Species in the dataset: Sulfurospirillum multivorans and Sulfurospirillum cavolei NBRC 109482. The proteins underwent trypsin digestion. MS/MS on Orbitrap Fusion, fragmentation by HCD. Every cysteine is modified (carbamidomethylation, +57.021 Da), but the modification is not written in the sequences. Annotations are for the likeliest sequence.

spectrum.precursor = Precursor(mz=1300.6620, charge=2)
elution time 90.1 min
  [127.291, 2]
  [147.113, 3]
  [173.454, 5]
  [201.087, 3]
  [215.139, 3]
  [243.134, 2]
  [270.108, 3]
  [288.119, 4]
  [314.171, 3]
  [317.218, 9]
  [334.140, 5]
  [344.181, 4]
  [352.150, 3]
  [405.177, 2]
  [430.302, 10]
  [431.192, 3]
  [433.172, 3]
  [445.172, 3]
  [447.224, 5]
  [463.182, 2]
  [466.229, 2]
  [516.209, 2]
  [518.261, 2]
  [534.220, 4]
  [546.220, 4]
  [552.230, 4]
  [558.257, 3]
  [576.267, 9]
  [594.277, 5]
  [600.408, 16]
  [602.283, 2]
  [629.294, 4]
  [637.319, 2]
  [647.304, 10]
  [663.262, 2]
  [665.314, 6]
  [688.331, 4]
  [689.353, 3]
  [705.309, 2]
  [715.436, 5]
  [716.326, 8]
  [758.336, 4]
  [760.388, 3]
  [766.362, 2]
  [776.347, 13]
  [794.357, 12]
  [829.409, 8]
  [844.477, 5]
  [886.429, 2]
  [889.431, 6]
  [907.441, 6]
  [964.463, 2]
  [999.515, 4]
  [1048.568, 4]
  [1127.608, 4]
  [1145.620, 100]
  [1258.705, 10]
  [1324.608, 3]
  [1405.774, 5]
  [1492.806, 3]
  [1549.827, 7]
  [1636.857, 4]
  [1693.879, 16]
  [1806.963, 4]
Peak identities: 147.113 [y1 +K], 317.218 [y3 +GL], 430.302 [y4 +I], 600.408 [y6 +GI], 715.436 [y7 +D], 844.477 [y8 +E], 1048.568 [y10 +GF], 1145.620 [y11 +P], 1258.705 [y12 +I], 1405.774 [y13 +F], 1492.806 [y14 +S], 1549.827 [y15 +G], 1636.857 [y16 +S], 1693.879 [y17 +G], 1806.963 [y18 +I], 201.087 [b2 +AE], 288.119 [b3 +S], 552.230 [b5 +YT], 665.314 [b6 +L], 794.357 [b7 +E], 907.441 [b8 +I], 964.463 [b9 +G], 1127.608 [y11-H2O], 270.108 [b3-H2O], 433.172 [b4-H2O], 534.220 [b5-H2O], 647.304 [b6-H2O], 776.347 [b7-H2O], 889.431 [b8-H2O], 1324.608 [b13-H2O], 637.319 [a6], 766.362 [a7], 215.139 [int TL], 243.134 [int LE], 334.140 [int GFE], 344.181 [int TLE], 352.150 [int SYT], 431.192 [int PGFE], 546.220 [int PGFED]
ID: AESYTLEIGSGSFIPGFEDGIIGLK
Match confidence: confident, 99%
Modifications: none; Error: +1.4 ppm; Cleavages seen: 19 of 24; Protein match: Trigger factor (tig, A0AA86APX4); Residues: 186-210; Organism: Sulfurospirillum multivorans; Observed mass: 2599.309 Da; Stretches of unproven order: A1-E2, Y4-T5, G16-F17, G20-I21, G23-L24